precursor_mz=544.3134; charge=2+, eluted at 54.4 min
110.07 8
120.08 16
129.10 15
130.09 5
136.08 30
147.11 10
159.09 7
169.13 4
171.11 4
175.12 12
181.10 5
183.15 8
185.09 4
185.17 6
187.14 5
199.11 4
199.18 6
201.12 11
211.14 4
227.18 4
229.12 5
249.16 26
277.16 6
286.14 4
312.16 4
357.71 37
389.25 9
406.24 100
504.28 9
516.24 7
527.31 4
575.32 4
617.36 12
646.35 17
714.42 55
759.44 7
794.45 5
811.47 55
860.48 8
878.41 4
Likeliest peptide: LYPPLDTIR
Conf.: 99%
Other possibilities: -
Mods: none
Mass error: +4.5 ppm
Matched intensity: 71%
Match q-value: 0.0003
Taxon: Zalophus californianus
Observed mass: 1086.612 Da
Peak labels:
136.08	imm(Y)
175.12	y(1)
183.15	int(PL-28)
201.12	int(LD-28)
211.14	int(PL)
229.12	int(LD)
249.16	a(2)
277.16	b(2)
357.71	y(6)^2
389.25	y(3)
406.24	y(7)^2
504.28	y(4)
617.36	y(5)
714.42	y(6)
794.45	y(7)-17
811.47	y(7)

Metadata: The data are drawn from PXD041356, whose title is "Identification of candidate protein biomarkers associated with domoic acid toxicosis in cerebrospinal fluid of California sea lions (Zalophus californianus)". Species: Zalophus californianus. The sample: material: cerebrospinal fluid; setting: stranded animals in rehabilitation, collected post-mortem. The sample was digested using trypsin. Run on Orbitrap Fusion Lumos.